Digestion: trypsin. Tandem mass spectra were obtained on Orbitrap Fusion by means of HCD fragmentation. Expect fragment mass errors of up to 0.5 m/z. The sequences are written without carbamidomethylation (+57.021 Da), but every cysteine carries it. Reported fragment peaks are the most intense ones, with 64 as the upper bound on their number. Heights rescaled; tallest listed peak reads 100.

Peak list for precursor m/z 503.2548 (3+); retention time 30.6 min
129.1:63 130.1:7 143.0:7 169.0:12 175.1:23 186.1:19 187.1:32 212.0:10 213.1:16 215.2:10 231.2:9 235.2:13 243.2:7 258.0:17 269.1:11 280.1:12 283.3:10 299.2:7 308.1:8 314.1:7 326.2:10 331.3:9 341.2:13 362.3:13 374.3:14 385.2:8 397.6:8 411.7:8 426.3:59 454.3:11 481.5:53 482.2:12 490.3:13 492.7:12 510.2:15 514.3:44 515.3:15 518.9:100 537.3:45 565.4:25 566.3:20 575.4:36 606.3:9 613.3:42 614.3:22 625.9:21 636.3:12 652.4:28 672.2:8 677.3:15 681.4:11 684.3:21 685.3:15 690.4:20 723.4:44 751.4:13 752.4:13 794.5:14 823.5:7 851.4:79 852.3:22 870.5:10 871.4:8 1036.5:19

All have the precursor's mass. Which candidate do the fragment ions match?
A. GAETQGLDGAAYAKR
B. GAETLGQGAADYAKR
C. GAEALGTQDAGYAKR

Best fit: B

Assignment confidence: almost certain, 99%
Ions assigned:
b2: 129.1
y1: 175.1
b3: 258.0
y4++: 269.1
b4-H2O: 341.2
y6++: 362.3
y3: 374.3
y7++: 397.6
y8++: 426.3
b5-H2O: 454.3
y9++: 490.3
y10++: 518.9
y4: 537.3
y11++: 575.4
y12++: 625.9
y5: 652.4
y13++: 690.4
y6: 723.4
y7: 794.5
y8: 851.4
y8 iso1: 852.3
y10: 1036.5